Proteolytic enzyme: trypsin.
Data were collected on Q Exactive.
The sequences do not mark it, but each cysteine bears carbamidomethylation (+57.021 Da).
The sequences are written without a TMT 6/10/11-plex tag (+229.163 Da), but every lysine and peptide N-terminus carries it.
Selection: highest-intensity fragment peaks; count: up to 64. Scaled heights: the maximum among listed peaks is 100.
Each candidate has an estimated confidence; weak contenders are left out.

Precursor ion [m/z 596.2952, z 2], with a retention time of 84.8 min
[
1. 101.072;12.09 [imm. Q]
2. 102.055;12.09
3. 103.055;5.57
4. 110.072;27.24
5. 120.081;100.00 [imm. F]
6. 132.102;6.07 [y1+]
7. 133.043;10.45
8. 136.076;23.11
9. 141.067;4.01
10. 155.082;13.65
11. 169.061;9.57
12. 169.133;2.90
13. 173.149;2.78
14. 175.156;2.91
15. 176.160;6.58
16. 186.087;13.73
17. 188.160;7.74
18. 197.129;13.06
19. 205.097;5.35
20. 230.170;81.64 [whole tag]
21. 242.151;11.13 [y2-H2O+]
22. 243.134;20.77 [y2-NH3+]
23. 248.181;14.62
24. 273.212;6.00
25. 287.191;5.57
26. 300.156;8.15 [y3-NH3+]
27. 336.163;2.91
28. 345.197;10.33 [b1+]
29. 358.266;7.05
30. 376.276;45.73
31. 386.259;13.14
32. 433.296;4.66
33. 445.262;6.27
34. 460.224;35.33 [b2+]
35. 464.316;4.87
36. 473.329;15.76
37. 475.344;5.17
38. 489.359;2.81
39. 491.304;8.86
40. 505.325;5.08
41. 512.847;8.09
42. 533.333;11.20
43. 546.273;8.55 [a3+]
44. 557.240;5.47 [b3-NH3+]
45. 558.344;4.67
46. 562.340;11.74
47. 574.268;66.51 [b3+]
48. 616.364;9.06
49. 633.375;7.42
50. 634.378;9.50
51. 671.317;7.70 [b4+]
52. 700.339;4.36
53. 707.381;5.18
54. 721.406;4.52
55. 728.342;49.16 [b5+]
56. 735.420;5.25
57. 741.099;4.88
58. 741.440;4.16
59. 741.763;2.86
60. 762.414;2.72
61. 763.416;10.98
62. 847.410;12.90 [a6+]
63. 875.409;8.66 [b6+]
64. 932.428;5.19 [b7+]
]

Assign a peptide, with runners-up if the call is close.
DDNPGFGQL (prob. 99%)